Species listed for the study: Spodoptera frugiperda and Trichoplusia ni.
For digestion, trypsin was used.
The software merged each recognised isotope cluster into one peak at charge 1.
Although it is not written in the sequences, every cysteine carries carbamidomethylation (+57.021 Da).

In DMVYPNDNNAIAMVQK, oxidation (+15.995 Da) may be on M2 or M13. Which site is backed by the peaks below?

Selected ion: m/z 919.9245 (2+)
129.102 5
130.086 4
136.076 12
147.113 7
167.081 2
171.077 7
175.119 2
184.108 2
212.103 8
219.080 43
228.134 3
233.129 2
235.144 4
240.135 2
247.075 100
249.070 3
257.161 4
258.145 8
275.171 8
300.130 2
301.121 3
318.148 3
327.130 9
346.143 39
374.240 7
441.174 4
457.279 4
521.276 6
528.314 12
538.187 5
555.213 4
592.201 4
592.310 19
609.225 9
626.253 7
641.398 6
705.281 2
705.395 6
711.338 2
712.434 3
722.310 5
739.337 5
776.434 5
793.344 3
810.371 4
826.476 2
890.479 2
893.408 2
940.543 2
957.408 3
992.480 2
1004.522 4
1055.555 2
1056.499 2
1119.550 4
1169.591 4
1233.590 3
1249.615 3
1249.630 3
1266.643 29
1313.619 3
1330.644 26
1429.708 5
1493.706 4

The answer is M13, corresponding to DMVYPNDNNAIAM[Oxidation]VQK. M13 fits b2 at 247.075, b3 at 346.143 and y12 at 1330.644; the alternative, M2, fails to.

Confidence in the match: 99%
Interpreted peaks:
129.102 → y1-H2O
130.086 → y1-NH3
136.076 → immonium Y
147.113 → y1
184.108 → internal-PN-CO
212.103 → internal-PN
219.080 → a2
228.134 → internal-VQ
247.075 → b2
257.161 → y2-H2O
258.145 → y2-NH3
275.171 → y2
300.130 → internal-NNA
318.148 → a3
327.130 → internal-PND
346.143 → b3
374.240 → y3
441.174 → internal-PNDN
457.279 → y4-CH4SO
521.276 → y4
528.314 → y5-CH4SO
555.213 → internal-PNDNN
592.310 → y5
626.253 → internal-PNDNNA
641.398 → y6-CH4SO
705.395 → y6
712.434 → y7-CH4SO
776.434 → y7
826.476 → y8-CH4SO
890.479 → y8
1004.522 → y9
1055.555 → y10-CH4SO
1119.550 → y10
1169.591 → y11-CH4SO
1233.590 → y11
1266.643 → y12-CH4SO
1313.619 → y12-NH3
1330.644 → y12
1429.708 → y13-CH4SO
1493.706 → y13